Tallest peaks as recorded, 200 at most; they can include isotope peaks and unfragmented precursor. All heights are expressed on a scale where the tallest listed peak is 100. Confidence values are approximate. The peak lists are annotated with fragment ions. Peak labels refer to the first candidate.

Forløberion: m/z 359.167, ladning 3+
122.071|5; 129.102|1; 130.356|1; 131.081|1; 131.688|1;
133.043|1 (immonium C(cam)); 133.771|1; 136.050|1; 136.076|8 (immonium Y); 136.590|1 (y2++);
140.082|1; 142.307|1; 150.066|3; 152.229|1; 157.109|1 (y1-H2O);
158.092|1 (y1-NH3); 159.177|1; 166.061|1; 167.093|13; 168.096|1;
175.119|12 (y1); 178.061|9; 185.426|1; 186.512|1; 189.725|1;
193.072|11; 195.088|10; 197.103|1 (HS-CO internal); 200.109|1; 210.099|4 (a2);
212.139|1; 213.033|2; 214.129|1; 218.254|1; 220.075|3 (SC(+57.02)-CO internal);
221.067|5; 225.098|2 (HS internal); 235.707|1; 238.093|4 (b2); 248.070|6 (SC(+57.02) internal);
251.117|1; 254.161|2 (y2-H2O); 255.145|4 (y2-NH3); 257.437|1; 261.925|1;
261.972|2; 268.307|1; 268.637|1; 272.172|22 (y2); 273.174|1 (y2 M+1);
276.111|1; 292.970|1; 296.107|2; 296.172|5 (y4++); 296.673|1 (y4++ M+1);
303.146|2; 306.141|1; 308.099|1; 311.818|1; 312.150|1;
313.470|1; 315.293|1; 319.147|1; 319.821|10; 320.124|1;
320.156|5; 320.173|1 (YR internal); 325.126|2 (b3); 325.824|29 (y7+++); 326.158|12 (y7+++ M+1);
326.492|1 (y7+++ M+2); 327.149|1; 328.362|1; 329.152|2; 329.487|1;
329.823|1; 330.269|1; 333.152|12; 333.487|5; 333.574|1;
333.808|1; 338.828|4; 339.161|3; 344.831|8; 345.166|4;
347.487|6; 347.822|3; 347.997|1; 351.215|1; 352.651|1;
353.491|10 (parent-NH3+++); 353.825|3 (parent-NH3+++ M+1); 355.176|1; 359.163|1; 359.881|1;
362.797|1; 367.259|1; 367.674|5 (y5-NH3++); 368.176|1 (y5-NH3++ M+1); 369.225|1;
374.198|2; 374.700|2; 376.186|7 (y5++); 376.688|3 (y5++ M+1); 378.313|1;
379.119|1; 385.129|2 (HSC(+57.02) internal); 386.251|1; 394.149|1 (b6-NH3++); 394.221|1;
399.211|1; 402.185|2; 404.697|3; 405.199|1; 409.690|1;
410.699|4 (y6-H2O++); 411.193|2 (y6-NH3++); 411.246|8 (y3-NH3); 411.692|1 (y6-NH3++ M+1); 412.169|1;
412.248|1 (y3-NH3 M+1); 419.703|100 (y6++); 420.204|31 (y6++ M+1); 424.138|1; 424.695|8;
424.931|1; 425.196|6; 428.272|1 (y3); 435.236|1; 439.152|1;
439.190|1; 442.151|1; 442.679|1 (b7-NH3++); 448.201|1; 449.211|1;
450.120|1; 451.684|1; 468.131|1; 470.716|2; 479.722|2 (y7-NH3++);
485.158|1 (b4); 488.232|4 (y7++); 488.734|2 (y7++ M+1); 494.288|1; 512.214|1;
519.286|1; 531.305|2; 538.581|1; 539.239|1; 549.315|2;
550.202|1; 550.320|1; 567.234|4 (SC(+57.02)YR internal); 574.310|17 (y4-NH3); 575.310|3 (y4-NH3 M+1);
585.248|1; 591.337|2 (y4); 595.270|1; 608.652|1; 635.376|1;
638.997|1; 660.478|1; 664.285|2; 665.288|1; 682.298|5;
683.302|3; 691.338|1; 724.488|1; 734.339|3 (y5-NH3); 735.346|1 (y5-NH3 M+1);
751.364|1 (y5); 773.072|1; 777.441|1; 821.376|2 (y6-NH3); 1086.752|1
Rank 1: (+43.01)-GHSC(+57.02)YRPR
Confidence in the match: high, 99%
Mods: carbamylation on the N-terminus and carbamidomethylation on C4 | Chemical formula: C43H66N18O13S | Theoretical neutral mass: 1074.4777 Da | Bonds covered: 7 of 7 | Protein: Small ribosomal subunit protein eS6 (RPS6, P62753) | Residues: 80-87

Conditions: The sample was taken from Homo sapiens. Recorded for this sample: clinical group: histologically normal; time: fetal; material: ovary; extract: basic reversed-phase peptide fractionation; method: basic reversed-phase fractionation, LTQ Orbitrap Elite; fraction: 09. For digestion, trypsin was used. For these spectra the fragmentation method was HCD.